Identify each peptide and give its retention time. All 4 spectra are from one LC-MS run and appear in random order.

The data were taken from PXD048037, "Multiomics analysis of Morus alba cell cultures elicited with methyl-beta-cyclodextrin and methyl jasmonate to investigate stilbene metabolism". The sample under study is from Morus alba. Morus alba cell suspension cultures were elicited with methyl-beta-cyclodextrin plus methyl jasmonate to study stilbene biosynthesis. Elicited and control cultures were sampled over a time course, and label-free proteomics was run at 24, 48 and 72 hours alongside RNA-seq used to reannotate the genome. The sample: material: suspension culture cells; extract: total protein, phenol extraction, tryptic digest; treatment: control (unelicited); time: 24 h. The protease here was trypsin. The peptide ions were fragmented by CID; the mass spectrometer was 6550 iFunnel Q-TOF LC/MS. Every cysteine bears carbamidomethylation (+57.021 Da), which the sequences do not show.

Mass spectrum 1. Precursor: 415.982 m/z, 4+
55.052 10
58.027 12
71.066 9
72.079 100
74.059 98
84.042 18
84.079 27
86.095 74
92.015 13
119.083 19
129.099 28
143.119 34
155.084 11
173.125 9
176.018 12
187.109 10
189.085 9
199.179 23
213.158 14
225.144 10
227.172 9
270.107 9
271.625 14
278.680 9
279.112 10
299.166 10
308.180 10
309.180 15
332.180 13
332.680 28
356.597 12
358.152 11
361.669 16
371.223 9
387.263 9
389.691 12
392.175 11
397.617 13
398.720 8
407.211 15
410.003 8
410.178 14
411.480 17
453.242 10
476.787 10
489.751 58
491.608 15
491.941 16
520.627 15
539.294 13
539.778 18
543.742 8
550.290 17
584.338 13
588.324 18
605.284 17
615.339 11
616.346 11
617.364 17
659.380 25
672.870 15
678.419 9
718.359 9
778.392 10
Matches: {"TSKPGIVSIDIHHEK": "99%"}
Assigned peaks: {"72.079": "V immonium", "74.059": "y1++", "86.095": "L/I immonium", "489.751": "y8++", "84.079": "K-NH3 immonium", "411.480": "precursor-H2O++++", "491.941": "y13+++ isotope", "491.608": "y13+++", "520.627": "y14+++", "672.870": "y12++", "213.158": "internal IV", "539.294": "y9++", "332.180": "y5++", "584.338": "b6", "389.691": "y6++", "616.346": "b12-NH3++", "615.339": "y11-H2O++", "778.392": "y6", "299.166": "b3-H2O", "453.242": "b5-H2O", "189.085": "b2"}
tR = 32.6 min

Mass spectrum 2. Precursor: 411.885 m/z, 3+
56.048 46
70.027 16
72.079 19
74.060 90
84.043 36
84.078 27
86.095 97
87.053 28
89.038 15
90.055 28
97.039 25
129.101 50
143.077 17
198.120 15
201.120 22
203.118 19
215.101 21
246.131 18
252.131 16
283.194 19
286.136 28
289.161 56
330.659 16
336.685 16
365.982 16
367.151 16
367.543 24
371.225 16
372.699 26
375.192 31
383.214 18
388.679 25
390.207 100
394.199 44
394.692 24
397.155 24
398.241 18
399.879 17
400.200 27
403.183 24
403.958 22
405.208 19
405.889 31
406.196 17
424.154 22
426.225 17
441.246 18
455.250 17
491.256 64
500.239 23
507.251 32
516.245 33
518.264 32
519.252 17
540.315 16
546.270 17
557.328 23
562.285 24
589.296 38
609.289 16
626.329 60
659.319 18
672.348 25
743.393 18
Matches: {"DKLTVDATTNR": "95%"}
Assigned peaks: {"390.207": "y3", "86.095": "L/I immonium", "74.060": "T immonium", "491.256": "y4", "289.161": "y2", "672.348": "b6", "562.285": "y5", "557.328": "b5", "72.079": "V immonium", "659.319": "y6-H2O", "246.131": "y4++", "743.393": "b7", "336.685": "b6++"}
tR = 19.5 min

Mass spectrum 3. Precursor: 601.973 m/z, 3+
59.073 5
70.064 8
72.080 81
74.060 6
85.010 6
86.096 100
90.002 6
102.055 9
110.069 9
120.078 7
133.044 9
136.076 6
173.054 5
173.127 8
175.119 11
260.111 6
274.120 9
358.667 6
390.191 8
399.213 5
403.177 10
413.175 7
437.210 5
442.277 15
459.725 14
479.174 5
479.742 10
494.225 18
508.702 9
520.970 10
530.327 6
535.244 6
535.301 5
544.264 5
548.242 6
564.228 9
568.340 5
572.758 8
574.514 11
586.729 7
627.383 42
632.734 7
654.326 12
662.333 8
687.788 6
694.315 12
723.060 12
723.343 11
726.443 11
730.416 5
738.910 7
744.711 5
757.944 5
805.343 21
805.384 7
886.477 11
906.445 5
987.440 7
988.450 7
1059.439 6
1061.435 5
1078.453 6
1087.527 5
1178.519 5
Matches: {"RDEFEQICVPILER": "99%"}
Assigned peaks: {"86.096": "L/I immonium", "72.080": "V immonium", "627.383": "y5", "805.343": "b6", "459.725": "b7++", "726.443": "y6", "886.477": "y7", "175.119": "y1", "403.177": "b6++", "274.120": "internal IC", "102.055": "E immonium", "70.064": "P immonium", "120.078": "F immonium", "530.327": "y4", "1078.453": "b8", "548.242": "b4", "1061.435": "b8-NH3"}
tR = 72.1 min

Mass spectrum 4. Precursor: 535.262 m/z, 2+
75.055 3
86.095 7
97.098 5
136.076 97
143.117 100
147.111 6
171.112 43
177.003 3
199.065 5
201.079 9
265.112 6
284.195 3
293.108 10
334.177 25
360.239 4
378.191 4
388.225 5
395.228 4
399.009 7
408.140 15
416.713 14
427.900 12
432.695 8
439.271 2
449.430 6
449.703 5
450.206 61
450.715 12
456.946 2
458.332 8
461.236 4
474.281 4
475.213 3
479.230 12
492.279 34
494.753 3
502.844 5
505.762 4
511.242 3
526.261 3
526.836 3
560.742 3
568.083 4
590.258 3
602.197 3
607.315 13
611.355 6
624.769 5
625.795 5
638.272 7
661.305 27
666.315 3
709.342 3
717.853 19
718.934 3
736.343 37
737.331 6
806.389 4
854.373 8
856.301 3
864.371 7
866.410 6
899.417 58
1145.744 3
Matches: {"GIYEDPTFK": "99%"}
Assigned peaks: {"143.117": "a2", "136.076": "Y immonium", "450.206": "y7++", "899.417": "y7", "171.112": "b2", "736.343": "y6", "492.279": "y4", "334.177": "b3", "408.140": "internal YED", "607.315": "y5", "86.095": "L/I immonium", "147.111": "y1", "395.228": "y3", "526.261": "precursor-H2O++"}
tR = 39.5 min